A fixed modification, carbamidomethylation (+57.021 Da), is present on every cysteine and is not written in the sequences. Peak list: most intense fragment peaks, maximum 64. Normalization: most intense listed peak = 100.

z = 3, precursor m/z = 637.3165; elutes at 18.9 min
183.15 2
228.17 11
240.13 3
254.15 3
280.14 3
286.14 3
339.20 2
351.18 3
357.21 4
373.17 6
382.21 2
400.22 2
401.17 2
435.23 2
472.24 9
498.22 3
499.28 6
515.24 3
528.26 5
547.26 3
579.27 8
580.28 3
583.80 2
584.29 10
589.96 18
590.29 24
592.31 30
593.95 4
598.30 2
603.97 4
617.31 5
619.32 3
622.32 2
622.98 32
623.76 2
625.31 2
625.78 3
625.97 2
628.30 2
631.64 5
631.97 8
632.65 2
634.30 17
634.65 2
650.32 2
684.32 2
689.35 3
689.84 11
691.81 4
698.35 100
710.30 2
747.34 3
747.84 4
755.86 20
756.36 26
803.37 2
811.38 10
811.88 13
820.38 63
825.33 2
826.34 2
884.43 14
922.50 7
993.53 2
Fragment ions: 499.28 y8(2+) | 592.31 y10(2+) +GE | 698.35 y12(2+) +PD | 755.86 y13(2+) +D | 820.38 y14(2+) +E | 547.26 y14(3+) | 884.43 y15(2+) +K | 589.96 y15(3+) | 400.22 b3 +(carb)-VKE | 515.24 b4 +D | 583.80 y10-NH3(2+) | 689.84 y12-NH3(2+) | 811.38 y14-H2O(2+) | 811.88 y14-NH3(2+) | 254.15 b2-NH3 | 382.21 b3-H2O | 498.22 b4-NH3 | 710.30 b6-NH3 | 631.64 p-NH3(3+) | 373.17 internal KED | 590.29 y15(3+) iso1 | 631.97 p-NH3(3+) iso1
Putative IDs: {"(carb)-VKEDPDGEHARRAMQK": "90%"}
Mass error: +2.7 ppm; Intensity explained: 62%; Cleavages seen: 6 of 15; Protein: Heterogeneous nuclear ribonucleoprotein M (HNRNPM, P52272); Protein's organism: Homo sapiens; Precursor neutral mass: 1908.928 Da; Residues the ladder does not order: P5-D6, G7-E8, H9-K16
Likely also present: AAHAPPAAAAEAPK, 2+, precursor 636.84. Ions: 280.14 b3 | 351.18 b4 | 922.50 y10 | 993.53 y11

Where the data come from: Taxonomy: Homo sapiens. Sample conditions: strain: U2OS; treatment: hydroxyurea; time: 24 h; extract: His10-SUMO-2 conjugate purification (denaturing). The protease here was trypsin. Spectra were acquired by HCD fragmentation.